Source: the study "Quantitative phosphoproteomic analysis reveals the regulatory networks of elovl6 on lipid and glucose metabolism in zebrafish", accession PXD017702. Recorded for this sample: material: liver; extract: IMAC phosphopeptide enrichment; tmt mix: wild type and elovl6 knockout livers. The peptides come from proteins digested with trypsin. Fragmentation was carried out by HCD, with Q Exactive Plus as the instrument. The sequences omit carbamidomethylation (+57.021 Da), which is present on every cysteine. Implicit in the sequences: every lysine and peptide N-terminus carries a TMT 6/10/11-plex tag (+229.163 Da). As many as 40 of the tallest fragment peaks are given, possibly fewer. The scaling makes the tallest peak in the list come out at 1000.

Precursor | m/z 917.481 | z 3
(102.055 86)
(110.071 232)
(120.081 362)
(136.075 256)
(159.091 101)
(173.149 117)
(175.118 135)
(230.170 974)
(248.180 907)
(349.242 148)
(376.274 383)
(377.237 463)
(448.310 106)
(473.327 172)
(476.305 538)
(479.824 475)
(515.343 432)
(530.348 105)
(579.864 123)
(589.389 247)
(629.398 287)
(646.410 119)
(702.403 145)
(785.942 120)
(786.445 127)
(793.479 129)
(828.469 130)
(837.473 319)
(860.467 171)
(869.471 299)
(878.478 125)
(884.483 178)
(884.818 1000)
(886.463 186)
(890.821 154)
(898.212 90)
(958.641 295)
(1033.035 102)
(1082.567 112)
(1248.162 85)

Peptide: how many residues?
A total of 18 residues.

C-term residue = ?
The residue is lysine (K).

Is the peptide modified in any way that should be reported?
Yes. Modification(s): phosphorylation on S10.

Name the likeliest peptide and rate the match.
FVLGFSSDES[+79.9663]DVEAPQKK [0.95]

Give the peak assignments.
102.055 -> imm. E; 120.081 -> imm. F; 230.170 -> whole tag; 349.242 -> a1+; 376.274 -> y1+; 377.237 -> b1+; 448.310 -> a2+; 476.305 -> b2+; 479.824 -> y4++; 515.343 -> y5++; 579.864 -> y6++; 589.389 -> b3+; 629.398 -> y7++; 646.410 -> b4+; 785.942 -> y10-H3PO4++; 786.445 -> y10-H3PO4++ M+1; 793.479 -> b5+; 884.818 -> precursor-H3PO4+++; 958.641 -> y4+; 1082.567 -> b8+

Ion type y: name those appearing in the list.
y1, y4, y5, y6 and y7.

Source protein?
Inner nuclear membrane protein Man1 (lemd3, Q5TZH9), residues 107 to 124.

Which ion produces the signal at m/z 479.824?
The ion y4++ gives the peak at m/z 479.824; it corresponds to the last 4 residues (PQKK), charge 2+.